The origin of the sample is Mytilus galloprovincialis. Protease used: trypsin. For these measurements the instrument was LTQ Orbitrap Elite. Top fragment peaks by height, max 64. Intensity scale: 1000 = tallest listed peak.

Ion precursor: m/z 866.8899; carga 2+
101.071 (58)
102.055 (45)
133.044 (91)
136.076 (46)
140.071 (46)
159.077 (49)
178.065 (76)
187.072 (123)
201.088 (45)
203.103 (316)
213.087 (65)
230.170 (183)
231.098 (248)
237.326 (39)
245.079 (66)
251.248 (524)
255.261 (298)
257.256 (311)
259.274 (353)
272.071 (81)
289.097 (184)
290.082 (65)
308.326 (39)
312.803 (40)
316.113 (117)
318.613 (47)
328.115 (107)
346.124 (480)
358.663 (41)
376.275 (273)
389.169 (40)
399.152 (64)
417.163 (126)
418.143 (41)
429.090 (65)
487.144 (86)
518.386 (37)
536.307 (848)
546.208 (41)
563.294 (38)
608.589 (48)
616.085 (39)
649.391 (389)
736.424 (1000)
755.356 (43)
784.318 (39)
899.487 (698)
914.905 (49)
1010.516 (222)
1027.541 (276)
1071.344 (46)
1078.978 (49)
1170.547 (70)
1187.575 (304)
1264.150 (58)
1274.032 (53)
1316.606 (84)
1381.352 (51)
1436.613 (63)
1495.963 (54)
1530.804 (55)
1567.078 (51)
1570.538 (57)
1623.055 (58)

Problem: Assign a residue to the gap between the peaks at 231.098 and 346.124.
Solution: Peak-to-peak difference 115.026; matches aspartate (D), residue mass 115.027.

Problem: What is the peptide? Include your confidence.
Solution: TEDAEC[Carbamidomethyl]QYSIC[Carbamidomethyl]K[TMT6plex] (99%)

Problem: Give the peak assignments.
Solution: 101.071 immonium Q; 102.055 immonium E; 133.044 immonium C(cam); 136.076 immonium Y; 159.077 internal DA-CO; 187.072 internal DA; 201.088 internal AE; 203.103 a2; 213.087 b2-H2O; 230.170 whole tag; 231.098 b2; 245.079 internal ED; 272.071 internal EC[Carbamidomethyl]-H2O; 289.097 internal C[Carbamidomethyl]Q; 290.082 internal EC[Carbamidomethyl]; 316.113 internal EDA; 328.115 b3-H2O; 346.124 b3; 376.275 y1; 389.169 a4; 399.152 b4-H2O; 417.163 b4; 536.307 y2; 546.208 b5; 649.391 y3; 736.424 y4; 899.487 y5; 1010.516 y6-NH3; 1027.541 y6; 1170.547 y7-NH3; 1187.575 y7

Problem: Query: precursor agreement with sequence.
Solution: The theoretical value, m/z 866.8896, yields a relative error of +0.3 ppm.

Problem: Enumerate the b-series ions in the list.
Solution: b2, b3, b4 and b5.

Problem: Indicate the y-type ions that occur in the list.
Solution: y1, y2, y3, y4, y5, y6 and y7.

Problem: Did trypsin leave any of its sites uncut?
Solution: No, none.